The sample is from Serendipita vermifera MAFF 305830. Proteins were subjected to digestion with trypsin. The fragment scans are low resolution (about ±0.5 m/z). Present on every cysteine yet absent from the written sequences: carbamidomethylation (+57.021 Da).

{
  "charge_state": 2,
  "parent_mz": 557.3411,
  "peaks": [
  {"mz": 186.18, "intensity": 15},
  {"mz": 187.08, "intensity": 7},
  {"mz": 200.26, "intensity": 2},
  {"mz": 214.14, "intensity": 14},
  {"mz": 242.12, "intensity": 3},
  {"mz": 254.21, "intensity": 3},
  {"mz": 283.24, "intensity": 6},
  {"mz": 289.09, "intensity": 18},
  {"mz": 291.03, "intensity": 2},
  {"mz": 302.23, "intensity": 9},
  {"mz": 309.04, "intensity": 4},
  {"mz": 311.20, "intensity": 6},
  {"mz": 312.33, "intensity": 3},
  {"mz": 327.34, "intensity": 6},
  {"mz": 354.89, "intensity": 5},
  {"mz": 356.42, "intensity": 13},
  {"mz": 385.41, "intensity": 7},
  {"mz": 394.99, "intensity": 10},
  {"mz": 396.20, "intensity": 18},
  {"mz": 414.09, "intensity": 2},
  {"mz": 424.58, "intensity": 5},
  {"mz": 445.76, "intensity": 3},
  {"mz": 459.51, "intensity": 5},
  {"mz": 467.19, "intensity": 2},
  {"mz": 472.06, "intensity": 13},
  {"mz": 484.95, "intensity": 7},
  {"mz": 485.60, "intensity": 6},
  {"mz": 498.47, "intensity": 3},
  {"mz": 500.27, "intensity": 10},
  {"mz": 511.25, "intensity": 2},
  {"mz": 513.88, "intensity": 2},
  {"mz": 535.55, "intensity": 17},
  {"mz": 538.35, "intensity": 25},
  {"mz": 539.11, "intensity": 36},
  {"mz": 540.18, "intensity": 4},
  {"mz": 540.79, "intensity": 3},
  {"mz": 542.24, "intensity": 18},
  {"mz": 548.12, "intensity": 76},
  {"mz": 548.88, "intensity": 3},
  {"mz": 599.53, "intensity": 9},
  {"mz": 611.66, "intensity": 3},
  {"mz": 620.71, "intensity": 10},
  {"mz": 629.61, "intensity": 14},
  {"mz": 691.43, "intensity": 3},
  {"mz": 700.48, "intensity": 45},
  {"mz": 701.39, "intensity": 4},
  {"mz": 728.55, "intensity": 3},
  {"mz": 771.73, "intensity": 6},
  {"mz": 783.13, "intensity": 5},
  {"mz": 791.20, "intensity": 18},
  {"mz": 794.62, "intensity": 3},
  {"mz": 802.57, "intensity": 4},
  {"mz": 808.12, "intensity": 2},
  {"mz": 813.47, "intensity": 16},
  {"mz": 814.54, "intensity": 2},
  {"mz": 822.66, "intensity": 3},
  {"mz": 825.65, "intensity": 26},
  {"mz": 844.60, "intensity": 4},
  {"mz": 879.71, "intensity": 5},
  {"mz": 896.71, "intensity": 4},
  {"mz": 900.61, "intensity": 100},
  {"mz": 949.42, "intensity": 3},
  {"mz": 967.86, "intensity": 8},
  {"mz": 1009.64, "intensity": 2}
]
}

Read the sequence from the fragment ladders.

Taking the precursor at m/z 557.3411 with its charge of 2+, we get a neutral mass of 1112.668 Da.

y ladder (C-terminus first), start = water + proton (19.018):
y? 289.09: +270.07 = a gap that fits N + R (order open)
y? 629.61: +340.52 = a stretch of undetermined residues
y? 700.48: +70.87 = A
y? 813.47: +112.99 = L/I
y? 900.61: +87.14 = S
Intact peptide (MH+) less the final y ion: 213.06 = a gap that fits G + R, or N + V (order open)

With a proton (1.007) as the starting point, the b ladder from the N-terminus reads:
b2 214.14: +213.13 = a gap that fits G + R, or N + V (order open)
b? 599.53: +385.39 = a stretch of undetermined residues
b? 825.65: +226.12 = a gap that fits E + P, or L/I + L/I (order open)
b? 896.71: +71.06 = A
The last b ion falls 198.95 short of MH+ minus water, which corresponds to a gap that fits A + K/Q (order open)

Across the two ladders, b 599.53 to the complement of y 629.61: 114.46 = N

That gives [gap 213.13]SLAN[gap 226.12]A[gap 198.95]; these steps do not settle the rest. L is written for L/I.

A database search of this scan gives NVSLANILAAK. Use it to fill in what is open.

- NV: calculated 213.111, observed 213.13
- IL: calculated 226.168, observed 226.12
- AK: calculated 199.132, observed 198.95
The whole peptide comes to 1112.655 Da, against 1112.668 measured.

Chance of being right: 99%
Annotation:
ion	m/z
a2	186.18
y2-H2O	200.26
b2	214.14
b3-H2O	283.24
y3	289.09
b4-H2O	396.20
b5-H2O	467.19
y5-NH3	498.47
y10++	500.27
p-H2O++	548.12
b6	599.53
y6	629.61
y7	700.48
y7 isotope	701.39
y8	813.47
y8 isotope	814.54
b8	825.65
b9	896.71
y9	900.61